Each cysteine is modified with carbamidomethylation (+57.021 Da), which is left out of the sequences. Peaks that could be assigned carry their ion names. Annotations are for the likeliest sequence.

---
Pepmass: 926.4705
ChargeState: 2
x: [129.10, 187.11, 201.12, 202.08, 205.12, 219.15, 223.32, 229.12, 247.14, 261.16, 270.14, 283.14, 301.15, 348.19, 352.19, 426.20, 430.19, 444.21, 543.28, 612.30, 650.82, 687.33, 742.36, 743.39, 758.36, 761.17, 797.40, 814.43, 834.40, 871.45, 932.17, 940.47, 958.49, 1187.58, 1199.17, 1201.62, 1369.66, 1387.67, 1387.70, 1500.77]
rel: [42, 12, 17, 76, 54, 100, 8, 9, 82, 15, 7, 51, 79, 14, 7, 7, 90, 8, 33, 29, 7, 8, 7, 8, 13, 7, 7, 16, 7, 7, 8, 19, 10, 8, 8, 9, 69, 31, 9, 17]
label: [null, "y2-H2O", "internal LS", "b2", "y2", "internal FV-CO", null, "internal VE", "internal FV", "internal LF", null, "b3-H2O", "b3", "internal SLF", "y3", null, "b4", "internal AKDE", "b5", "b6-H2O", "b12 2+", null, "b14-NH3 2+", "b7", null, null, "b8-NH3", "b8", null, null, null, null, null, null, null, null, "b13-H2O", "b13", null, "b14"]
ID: NSVELSLAKDENSLFVS (confidence 0.99)
Modified residues: none; Backbone bonds with an ion: 10 of 16; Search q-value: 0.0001; Taxon: Nitrososphaera viennensis; Precursor neutral mass: 1850.926 Da; Order taken from the database: N1-S2, S6-L7, K9-N12, V16-S17

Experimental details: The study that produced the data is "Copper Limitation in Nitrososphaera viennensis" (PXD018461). Sampled organism(s): Nitrososphaera viennensis EN76. Sample conditions: strain: EN76; material: cells; treatment: copper limitation (TETA chelator); time: 13 days; extract: TRIzol protein extract. The digestion used trypsin. Spectra from Q Exactive Plus. These are deconvoluted peaks, so an ion of higher charge, the precursor included, can appear at its 1+ m/z.